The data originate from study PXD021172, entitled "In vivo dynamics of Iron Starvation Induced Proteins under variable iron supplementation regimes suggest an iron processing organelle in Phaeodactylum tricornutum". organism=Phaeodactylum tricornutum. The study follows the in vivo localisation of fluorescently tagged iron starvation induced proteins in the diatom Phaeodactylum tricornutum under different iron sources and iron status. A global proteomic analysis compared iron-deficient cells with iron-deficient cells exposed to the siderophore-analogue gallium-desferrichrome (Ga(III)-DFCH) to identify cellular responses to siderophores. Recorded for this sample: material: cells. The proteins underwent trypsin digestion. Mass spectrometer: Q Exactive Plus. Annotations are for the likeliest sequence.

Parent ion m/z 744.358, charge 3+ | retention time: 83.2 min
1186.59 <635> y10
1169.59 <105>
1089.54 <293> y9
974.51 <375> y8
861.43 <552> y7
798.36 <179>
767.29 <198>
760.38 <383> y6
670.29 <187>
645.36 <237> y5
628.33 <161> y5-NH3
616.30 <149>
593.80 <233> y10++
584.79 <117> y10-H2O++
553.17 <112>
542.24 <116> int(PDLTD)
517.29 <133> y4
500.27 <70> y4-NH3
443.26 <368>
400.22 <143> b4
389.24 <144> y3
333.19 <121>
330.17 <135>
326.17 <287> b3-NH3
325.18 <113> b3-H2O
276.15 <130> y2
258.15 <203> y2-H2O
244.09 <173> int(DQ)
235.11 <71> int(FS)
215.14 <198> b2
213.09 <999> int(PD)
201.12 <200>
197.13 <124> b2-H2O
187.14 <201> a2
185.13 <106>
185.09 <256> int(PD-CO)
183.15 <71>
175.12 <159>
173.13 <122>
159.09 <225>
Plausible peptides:
1) LTQGC[+47.9847]FSFLPDLTDQQIEK (0.85)
2) another sequence or form (0.15)
Formula: C97H151N23O35S; Bond coverage: 11 of 18; Residues the ladder does not order: L1-T2, Q3-G4, C5-L9, E18-K19